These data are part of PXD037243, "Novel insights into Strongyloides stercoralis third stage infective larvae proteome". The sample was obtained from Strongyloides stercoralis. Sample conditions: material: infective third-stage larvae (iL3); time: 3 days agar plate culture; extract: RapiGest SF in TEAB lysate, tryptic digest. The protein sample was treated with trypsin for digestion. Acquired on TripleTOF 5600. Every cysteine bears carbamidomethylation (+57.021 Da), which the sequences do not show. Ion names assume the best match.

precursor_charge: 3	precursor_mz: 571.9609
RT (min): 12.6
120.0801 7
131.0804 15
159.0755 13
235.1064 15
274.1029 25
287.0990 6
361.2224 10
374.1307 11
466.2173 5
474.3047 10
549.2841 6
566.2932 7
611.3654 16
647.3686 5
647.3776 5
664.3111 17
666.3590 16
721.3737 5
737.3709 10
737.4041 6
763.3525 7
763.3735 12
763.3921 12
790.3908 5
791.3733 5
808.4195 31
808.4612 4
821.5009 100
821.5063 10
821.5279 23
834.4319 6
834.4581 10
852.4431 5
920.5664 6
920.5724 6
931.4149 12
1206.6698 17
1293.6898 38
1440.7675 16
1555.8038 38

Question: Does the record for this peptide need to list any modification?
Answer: None to report.

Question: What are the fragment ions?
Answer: y3 = 361.2224; y4 = 474.3047; y5 = 611.3654; y7 = 821.5009; y8 = 920.5664; y11 = 1206.6698; y12 = 1293.6898; y13 = 1440.7675; y14 = 1555.8038; b2 = 159.0755; b3 = 274.1029; a2 = 131.0804; int. FS = 235.1064; int. GND = 287.0990; int. SGND = 374.1307; F immonium = 120.0801

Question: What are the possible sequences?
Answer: SADFSGNDVPLHISVR [secure, 99%]

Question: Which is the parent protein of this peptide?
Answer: Galectin (A0A913IF49), residues 69 to 84 (not unique: other genes encoding it, 1).

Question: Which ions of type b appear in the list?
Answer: b2 and b3.